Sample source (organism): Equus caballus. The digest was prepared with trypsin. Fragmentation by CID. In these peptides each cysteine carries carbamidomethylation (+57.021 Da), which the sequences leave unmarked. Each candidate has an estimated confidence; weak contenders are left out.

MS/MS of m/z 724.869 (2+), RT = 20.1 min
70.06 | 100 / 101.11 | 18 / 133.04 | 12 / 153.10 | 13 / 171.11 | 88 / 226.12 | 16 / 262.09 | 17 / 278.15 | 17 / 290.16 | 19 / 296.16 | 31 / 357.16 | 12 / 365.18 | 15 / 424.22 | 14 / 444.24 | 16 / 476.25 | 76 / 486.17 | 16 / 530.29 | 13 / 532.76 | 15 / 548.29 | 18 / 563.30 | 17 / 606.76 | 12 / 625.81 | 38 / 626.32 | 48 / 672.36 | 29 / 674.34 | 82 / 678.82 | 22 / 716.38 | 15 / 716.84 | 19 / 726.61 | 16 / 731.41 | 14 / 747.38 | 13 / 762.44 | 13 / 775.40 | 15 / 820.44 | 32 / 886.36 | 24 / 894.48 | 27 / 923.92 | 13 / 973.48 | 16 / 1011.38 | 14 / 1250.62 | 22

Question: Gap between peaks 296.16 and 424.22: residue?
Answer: The distance between the peaks is 128.06, which fits the residue mass of glutamine (Q), 128.06.

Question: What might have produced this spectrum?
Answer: TPPQMYLAAPMTK, probability 99%

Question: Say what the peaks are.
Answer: {"Imm-P": 70.06, "a2": 171.11, "y12 2+": 674.34, "y4": 476.25, "y11 2+ M+1": 626.32, "y11 2+": 625.81, "b3": 296.16, "y8": 894.48, "y11": 1250.62, "Imm-K": 101.11, "b3-H2O": 278.15, "b9": 973.48, "internal PQ": 226.12, "b4": 424.22, "y7": 731.41}

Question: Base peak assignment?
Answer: m/z 70.06 is labelled Imm-P, which refers to the immonium ion of proline.

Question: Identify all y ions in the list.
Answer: y4, y7, y8, y11 and y12.